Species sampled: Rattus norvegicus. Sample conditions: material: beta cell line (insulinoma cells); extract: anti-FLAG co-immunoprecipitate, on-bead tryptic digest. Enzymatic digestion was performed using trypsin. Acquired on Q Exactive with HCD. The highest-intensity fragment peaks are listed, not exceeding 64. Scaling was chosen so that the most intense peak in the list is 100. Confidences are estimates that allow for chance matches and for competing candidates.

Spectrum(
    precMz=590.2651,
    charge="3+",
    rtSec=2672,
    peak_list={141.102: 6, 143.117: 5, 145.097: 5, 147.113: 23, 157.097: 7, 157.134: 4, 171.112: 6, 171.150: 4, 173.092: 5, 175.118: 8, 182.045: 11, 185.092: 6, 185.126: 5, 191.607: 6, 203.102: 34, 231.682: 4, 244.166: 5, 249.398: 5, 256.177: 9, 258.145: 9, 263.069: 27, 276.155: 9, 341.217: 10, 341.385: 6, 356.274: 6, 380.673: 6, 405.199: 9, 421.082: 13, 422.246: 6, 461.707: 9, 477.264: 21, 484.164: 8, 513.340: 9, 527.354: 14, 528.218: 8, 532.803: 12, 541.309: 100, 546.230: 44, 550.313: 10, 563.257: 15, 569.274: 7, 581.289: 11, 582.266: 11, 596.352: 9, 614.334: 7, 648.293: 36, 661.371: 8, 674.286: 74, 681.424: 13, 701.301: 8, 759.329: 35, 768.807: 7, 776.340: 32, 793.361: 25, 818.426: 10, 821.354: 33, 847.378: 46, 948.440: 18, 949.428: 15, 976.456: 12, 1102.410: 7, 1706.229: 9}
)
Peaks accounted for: int. TA-CO 145.097, y1 147.113, int. TA 173.092, y3²⁺ 203.102, y2-H2O 258.145, y2 276.155, y3 405.199, b7²⁺ 461.707, b4-H2O 528.218, b4 546.230, y5 648.293, b5 674.286, y6 776.340, a6 793.361, b6 821.354, y7 847.378, y8 948.440
Assignment: ERMEQFTAQNEEEK, 0.99
Molecular formula: C72H113N21O29S; Calculated mass: 1767.7734 Da; Precursor mass error: +0.1 ppm; Explained intensity: 44%; Cleavages seen: 9 of 13; Measured neutral mass: 1767.773 Da; Residues the ladder does not order: E1-E4, N10-E11